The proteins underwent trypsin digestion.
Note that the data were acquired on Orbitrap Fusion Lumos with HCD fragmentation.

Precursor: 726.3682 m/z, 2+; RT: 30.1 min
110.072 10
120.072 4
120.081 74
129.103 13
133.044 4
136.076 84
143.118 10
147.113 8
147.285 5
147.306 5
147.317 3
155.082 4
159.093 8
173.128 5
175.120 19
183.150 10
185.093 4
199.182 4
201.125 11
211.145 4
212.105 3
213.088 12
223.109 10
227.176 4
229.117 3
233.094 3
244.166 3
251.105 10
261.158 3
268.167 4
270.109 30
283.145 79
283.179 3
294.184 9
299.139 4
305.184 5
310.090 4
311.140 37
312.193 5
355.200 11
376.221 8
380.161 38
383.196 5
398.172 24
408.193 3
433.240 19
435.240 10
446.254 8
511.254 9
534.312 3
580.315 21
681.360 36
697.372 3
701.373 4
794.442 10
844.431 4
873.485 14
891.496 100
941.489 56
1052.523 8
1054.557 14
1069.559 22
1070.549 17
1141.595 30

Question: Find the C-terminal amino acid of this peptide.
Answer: Arginine (R).

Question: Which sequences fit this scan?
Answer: DPGIQPFYVPYR
Confidence in the match: 0.90

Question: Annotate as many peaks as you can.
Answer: 120.081 (F immonium) | 136.076 (Y immonium) | 175.120 (y1) | 185.093 (a2) | 213.088 (b2) | 268.167 (PGI internal) | 270.109 (b3) | 355.200 (a4) | 383.196 (b4) | 408.193 (PFY internal) | 435.240 (y3) | 511.254 (b5) | 534.312 (y4) | 697.372 (y5) | 844.431 (y6) | 941.489 (y7) | 1052.523 (y8-NH3) | 1069.559 (y8)

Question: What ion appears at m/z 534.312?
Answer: The ion at m/z 534.312 is y4, corresponding to the last 4 residues (VPYR), charge 1+.